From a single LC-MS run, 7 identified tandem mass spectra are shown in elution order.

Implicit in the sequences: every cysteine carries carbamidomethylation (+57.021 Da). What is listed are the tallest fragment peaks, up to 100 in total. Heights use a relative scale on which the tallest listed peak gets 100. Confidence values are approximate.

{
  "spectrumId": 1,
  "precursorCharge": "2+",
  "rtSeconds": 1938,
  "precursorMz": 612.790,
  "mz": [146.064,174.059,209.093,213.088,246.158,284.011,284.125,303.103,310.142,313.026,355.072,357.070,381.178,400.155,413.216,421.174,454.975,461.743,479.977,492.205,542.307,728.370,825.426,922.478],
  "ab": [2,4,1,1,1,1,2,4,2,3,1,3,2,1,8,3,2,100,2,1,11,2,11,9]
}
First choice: [Acetyl]-MEPPDAPAQAR
P(correct): 0.99
Monoisotopic mass: 1223.5605 Da
Cleavages seen: 6 of 10
Organism: Homo sapiens
Measured neutral mass: 1223.565 Da
Residues whose order the peaks leave open: D5-A6, P7-Q9, A10-R11
Matched peaks: {"y2": 246.158, "y5": 542.307, "y7": 728.370, "y8": 825.426, "y8^2": 413.216, "y9": 922.478, "y9^2": 461.743, "b1": 174.059, "b2": 303.103, "b3": 400.155, "a1": 146.064, "int. PD": 213.088, "int. PDA": 284.125, "int. PPD": 310.142, "int. PPDA": 381.178}

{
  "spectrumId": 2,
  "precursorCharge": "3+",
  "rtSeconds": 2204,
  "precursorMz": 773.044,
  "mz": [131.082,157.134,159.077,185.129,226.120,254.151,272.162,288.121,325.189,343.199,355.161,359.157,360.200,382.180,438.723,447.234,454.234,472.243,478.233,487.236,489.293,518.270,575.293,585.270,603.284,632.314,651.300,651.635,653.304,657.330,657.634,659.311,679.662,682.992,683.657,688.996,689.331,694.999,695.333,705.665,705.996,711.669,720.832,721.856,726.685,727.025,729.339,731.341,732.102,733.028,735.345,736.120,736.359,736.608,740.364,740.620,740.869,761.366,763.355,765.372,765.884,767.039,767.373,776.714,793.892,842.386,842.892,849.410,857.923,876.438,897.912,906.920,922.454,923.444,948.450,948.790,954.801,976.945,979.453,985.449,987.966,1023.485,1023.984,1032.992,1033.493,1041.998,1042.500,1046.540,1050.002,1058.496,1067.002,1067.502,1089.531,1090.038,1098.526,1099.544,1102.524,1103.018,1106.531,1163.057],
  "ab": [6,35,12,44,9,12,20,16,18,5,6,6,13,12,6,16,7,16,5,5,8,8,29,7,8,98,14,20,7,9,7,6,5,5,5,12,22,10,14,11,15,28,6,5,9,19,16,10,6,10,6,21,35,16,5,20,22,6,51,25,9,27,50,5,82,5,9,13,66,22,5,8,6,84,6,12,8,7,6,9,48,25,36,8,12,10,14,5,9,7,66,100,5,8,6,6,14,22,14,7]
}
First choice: LASAEMQGSELQVTMHDTRGR
P(correct): 0.99
Monoisotopic mass: 2316.0951 Da
Cleavages seen: 9 of 20
Organism: Homo sapiens
Measured neutral mass: 2316.110 Da
Residues whose order the peaks leave open: G8-V13, T14-D17, T18-R21
Matched peaks: {"y4": 489.293, "y8^2": 487.236, "y14^2": 793.892, "y15^2": 857.923, "y16^2": 923.444, "y17^2": 987.966, "y18^2": 1023.485, "y19^2": 1067.002, "y19^3": 711.669, "y20^2": 1102.524, "y20^3": 735.345, "b2": 185.129, "b3": 272.162, "b4": 343.199, "b5": 472.243, "b6": 603.284, "b7": 731.341, "y8-H2O^2": 478.233, "y15-NH3^2": 849.410, "y17-NH3^2": 979.453, "y19-NH3^2": 1058.496, "b3-H2O": 254.151, "b4-H2O": 325.189, "b5-H2O": 454.234, "b6-H2O": 585.270, "a2": 157.134, "a6": 575.293, "precursor-H2O^3": 767.039, "precursor-NH3^3": 767.373, "int. AS-CO": 131.082, "int. AS": 159.077, "int. SAE": 288.121, "int. ASAE": 359.157, "y18^2 isotope": 1023.984, "y19^2 isotope": 1067.502, "y20^2 isotope": 1103.018}

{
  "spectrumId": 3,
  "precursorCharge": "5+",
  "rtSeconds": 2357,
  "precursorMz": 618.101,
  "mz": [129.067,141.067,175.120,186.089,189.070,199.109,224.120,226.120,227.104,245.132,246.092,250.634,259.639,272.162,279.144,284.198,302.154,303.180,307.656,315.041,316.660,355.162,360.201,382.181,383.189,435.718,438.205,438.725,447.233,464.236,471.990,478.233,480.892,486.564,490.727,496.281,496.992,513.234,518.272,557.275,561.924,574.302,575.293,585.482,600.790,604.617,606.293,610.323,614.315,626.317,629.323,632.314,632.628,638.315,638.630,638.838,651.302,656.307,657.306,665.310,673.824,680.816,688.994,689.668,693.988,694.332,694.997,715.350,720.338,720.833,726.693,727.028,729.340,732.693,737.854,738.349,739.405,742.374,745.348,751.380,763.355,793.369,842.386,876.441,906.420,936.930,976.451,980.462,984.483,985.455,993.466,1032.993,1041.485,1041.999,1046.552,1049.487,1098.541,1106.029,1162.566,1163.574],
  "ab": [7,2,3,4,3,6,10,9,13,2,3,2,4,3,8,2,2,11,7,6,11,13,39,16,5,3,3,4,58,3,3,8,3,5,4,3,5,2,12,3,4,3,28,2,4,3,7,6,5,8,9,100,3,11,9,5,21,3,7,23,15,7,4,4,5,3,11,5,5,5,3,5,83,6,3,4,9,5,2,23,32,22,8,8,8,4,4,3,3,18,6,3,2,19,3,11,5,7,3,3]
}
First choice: GAPPPGEPGLSHSGSEQPEQTGLLMGGASGGAR
P(correct): 0.99
Monoisotopic mass: 3085.4523 Da
Cleavages seen: 18 of 32
Organism: Homo sapiens
Measured neutral mass: 3085.469 Da
Residues whose order the peaks leave open: G1-A2, P4-E7, P8-E16, P18-E19, G31-A32
Matched peaks: {"y1": 175.120, "y3": 303.180, "y4": 360.201, "y5": 447.233, "y5^2": 224.120, "y6": 518.272, "y6^2": 259.639, "y7": 575.293, "y8": 632.314, "y8^2": 316.660, "y9": 763.355, "y9^2": 382.181, "y10": 876.441, "y10^2": 438.725, "y12": 1046.552, "y13^2": 574.302, "y16^2": 751.380, "b2": 129.067, "b3": 226.120, "b7": 606.293, "b16^2": 729.340, "b17^2": 793.369, "b19^2": 906.420, "b22^2": 1049.487, "b23^2": 1106.029, "b24^2": 1162.566, "y6-H2O^2": 250.634, "y7-H2O^2": 279.144, "y8-H2O^2": 307.656, "y9-H2O": 745.348, "y14-H2O^2": 629.323, "y16-H2O^2": 742.374, "b16-H2O^2": 720.338, "int. GGA": 186.089, "int. MG": 189.070, "int. EP-CO": 199.109, "int. EP": 227.104, "int. LM": 245.132, "int. MGG": 246.092, "int. TGL": 272.162, "int. GLL": 284.198, "int. LMG": 302.154, "int. EQP": 355.162, "int. PGEPG": 438.205, "int. PPPGE": 478.233, "int. PEQTG": 513.234, "int. PEQTGL": 626.317, "b16-H2O^2 isotope": 720.833}

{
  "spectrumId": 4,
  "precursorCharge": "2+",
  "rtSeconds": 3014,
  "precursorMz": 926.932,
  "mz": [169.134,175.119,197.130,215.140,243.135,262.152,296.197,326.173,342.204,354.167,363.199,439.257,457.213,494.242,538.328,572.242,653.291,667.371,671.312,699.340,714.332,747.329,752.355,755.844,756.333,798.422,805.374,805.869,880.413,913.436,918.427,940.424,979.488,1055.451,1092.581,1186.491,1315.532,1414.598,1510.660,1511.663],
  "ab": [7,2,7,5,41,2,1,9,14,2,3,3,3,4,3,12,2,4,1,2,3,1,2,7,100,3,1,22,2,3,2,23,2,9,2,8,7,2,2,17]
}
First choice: LEVPVEMN[Deamidated]PEGYMTSR
P(correct): 0.99
Monoisotopic mass: 1851.8383 Da
Cleavages seen: 12 of 15
Organism: Homo sapiens
Measured neutral mass: 1851.849 Da
Residues whose order the peaks leave open: L1-E2, P9-E10, G11-Y12
Matched peaks: {"y1": 175.119, "y2": 262.152, "y3": 363.199, "y4": 494.242, "y6": 714.332, "y8": 940.424, "y9": 1055.451, "y10": 1186.491, "y11": 1315.532, "y12": 1414.598, "y13": 1511.663, "y13^2": 756.333, "y14^2": 805.869, "b2": 243.135, "b3": 342.204, "b4": 439.257, "b5": 538.328, "b6": 667.371, "b7": 798.422, "b8": 913.436, "y13-H2O^2": 747.329, "a2": 215.140, "precursor-NH3^2": 918.427, "int. VP-CO": 169.134, "int. VP": 197.130, "int. VPV": 296.197, "int. EVP": 326.173, "int. PVEM": 457.213, "int. PVEMN[Deamidated]": 572.242}

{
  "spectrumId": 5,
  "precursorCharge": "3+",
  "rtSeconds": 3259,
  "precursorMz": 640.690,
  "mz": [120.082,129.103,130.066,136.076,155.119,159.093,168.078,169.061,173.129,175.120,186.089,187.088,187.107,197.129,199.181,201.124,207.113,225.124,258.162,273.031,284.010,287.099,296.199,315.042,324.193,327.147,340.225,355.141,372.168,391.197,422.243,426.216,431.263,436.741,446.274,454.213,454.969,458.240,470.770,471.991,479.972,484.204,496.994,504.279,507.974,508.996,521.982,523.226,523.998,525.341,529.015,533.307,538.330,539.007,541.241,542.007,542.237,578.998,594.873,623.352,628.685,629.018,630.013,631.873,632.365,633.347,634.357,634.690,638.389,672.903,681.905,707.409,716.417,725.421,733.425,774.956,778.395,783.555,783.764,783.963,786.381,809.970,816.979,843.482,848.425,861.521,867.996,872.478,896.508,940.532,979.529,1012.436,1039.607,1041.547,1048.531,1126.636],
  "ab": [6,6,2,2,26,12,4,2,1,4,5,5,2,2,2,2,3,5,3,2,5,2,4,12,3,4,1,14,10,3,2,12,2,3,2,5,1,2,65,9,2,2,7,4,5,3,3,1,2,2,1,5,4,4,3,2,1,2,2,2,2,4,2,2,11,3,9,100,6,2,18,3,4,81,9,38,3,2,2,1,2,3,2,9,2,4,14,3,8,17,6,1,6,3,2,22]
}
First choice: QGWVSSSLTLKVTSALSR
P(correct): 0.99
Monoisotopic mass: 1919.0476 Da
Cleavages seen: 14 of 17
Organism: Homo sapiens
Measured neutral mass: 1919.048 Da
Residues whose order the peaks leave open: T9-L10, A15-S17
Matched peaks: {"y1": 175.120, "y4": 446.274, "y5": 533.307, "y6": 634.357, "y7": 733.425, "y8": 861.521, "y8^2": 431.263, "y10^2": 538.330, "y11^2": 594.873, "y12^2": 638.389, "y13^2": 681.905, "y14^2": 725.421, "y15^2": 774.956, "y16^2": 867.996, "y16^3": 578.998, "y17^2": 896.508, "b2": 186.089, "b3": 372.168, "y13-H2O^2": 672.903, "y14-H2O^2": 716.417, "b2-H2O": 168.078, "b2-NH3": 169.061, "b3-NH3": 355.141, "b4-NH3": 454.213, "b5-NH3": 541.241, "b10-H2O": 1041.547, "precursor-H2O^3": 634.690, "int. SL-CO": 173.129, "int. VS": 187.107, "int. SL": 201.124, "immonium W": 159.093}

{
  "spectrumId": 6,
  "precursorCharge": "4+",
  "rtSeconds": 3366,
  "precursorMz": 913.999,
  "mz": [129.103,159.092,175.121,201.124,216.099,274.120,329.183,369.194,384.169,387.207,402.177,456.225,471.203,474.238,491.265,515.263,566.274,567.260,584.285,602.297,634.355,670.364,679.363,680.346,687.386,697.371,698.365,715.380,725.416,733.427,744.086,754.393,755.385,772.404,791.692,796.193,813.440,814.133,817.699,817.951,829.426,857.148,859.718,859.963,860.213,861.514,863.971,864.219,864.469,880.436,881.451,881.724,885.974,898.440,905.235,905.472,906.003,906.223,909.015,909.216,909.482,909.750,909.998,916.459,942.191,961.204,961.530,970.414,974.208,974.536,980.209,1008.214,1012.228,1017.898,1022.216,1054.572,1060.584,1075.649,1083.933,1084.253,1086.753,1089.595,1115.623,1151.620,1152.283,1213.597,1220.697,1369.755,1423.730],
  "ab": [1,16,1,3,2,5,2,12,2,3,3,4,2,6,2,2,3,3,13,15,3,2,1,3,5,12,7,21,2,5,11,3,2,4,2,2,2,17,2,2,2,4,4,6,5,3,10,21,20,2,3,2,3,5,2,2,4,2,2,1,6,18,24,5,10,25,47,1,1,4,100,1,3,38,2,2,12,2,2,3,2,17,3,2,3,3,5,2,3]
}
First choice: LSWSQLGGSPAEPIPGRQGWVSSSLTLKVTSALSR
P(correct): 0.99
Monoisotopic mass: 3651.9373 Da
Cleavages seen: 17 of 34
Organism: Homo sapiens
Measured neutral mass: 3651.967 Da
Residues whose order the peaks leave open: L1-S2, P10-A11, P13-I14, P15-V21, S22-L25, T26-L27, T30-S34
Matched peaks: {"y1": 175.121, "y6": 634.355, "y7": 733.427, "y8": 861.514, "y10": 1075.649, "y14^2": 725.416, "y21^2": 1115.623, "y21^3": 744.086, "y23^2": 1220.697, "y23^3": 814.133, "y24^3": 857.148, "y27^3": 942.191, "y28^3": 961.204, "y29^3": 980.209, "y30^3": 1017.898, "y31^3": 1060.584, "y32^3": 1089.595, "y33^3": 1151.620, "y33^4": 863.971, "b2": 201.124, "b3": 387.207, "b4": 474.238, "b5": 602.297, "b6": 715.380, "b7": 772.404, "b8": 829.426, "b9": 916.459, "b12": 1213.597, "b14": 1423.730, "b3-H2O": 369.194, "b4-H2O": 456.225, "b5-H2O": 584.285, "b6-H2O": 697.371, "b7-H2O": 754.393, "b7-NH3": 755.385, "b9-H2O": 898.440, "a6": 687.386, "precursor-NH3^4": 909.750, "int. SQ": 216.099, "int. SW": 274.120, "int. SQL": 329.183, "int. WSQ-H2O": 384.169, "int. WSQ": 402.177, "int. WSQL": 515.263, "immonium W": 159.092, "y33^4 isotope": 864.219, "y33^4 2nd isotope": 864.469, "precursor-NH3^4 isotope": 909.998, "y28^3 isotope": 961.530}

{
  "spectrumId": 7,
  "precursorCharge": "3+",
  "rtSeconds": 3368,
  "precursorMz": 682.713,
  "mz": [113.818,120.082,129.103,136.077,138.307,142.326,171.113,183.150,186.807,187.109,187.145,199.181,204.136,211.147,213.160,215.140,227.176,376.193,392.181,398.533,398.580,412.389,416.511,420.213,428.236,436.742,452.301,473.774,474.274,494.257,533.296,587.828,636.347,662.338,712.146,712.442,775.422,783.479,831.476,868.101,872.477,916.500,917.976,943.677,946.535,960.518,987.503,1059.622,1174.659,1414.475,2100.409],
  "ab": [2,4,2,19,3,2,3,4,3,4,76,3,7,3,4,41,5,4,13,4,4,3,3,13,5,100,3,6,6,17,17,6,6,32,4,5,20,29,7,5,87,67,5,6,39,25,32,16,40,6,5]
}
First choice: TLELRVAYLDPLELSEGK
P(correct): 0.99
Monoisotopic mass: 2045.1045 Da
Cleavages seen: 11 of 17
Organism: Homo sapiens
Measured neutral mass: 2045.117 Da
Residues whose order the peaks leave open: T1-L2, E3-V6, S15-E16, G17-K18
Matched peaks: {"y2": 204.136, "y4": 420.213, "y5": 533.296, "y6": 662.338, "y7": 775.422, "y8": 872.477, "y8^2": 436.742, "y9": 987.503, "y9^2": 494.257, "y16^2": 916.500, "b2": 215.140, "b6": 712.442, "b7": 783.479, "b8": 946.535, "b8^2": 473.774, "b9": 1059.622, "b10": 1174.659, "b10^2": 587.828, "b11^2": 636.347, "y1-H2O": 129.103, "y2-NH3": 187.109, "a2": 187.145, "int. VA": 171.113, "int. PL-CO": 183.150, "int. PL": 211.147, "int. YLD": 392.181, "immonium Y": 136.077, "b8^2 isotope": 474.274}

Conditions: The material is from Homo sapiens. Peptides were produced with trypsin as the protease. Fragmented by HCD.